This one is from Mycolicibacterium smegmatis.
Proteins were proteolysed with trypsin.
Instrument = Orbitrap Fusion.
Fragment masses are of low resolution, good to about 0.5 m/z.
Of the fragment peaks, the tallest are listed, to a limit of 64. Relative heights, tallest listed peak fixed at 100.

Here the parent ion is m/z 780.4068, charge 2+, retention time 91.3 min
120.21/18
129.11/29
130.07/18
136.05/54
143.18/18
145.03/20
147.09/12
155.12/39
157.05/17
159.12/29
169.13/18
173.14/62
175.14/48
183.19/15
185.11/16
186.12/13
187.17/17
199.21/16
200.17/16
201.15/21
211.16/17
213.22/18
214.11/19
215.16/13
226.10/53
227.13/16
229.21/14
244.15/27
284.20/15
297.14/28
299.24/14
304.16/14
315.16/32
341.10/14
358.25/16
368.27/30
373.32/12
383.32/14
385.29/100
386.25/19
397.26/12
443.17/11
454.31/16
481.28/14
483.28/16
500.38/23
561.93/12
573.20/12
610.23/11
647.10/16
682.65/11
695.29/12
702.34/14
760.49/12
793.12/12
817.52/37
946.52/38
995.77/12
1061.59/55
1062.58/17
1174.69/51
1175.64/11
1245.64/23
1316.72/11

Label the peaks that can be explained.
175.14 [y1 +R], 385.29 [y3 +PL], 500.38 [y4 +D], 760.49 [y6 +LF], 817.52 [y7 +G], 946.52 [y8 +E], 1061.59 [y9 +D], 1174.69 [y10 +L], 1245.64 [y11 +A], 1316.72 [y12 +A], 173.14 [b2 +AT], 244.15 [b3 +A], 315.16 [b4 +A], 386.25 [b5 +A], 157.05 [y1-H2O], 483.28 [y4-NH3], 155.12 [b2-H2O], 226.10 [b3-H2O], 297.14 [b4-H2O], 368.27 [b5-H2O], 481.28 [b6-H2O], 358.25 [a5], 120.21 [immonium F], 1062.58 [y9 isotope]

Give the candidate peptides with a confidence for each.
ATAAALDEGLFDPLR (99%)

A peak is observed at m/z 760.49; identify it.
m/z 760.49 is y6: the last 6 residues (LFDPLR), charge 1+.

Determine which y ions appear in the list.
y1, y3, y4, y6, y7, y8, y9, y10, y11 and y12.

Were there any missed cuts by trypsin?
No missed cleavages.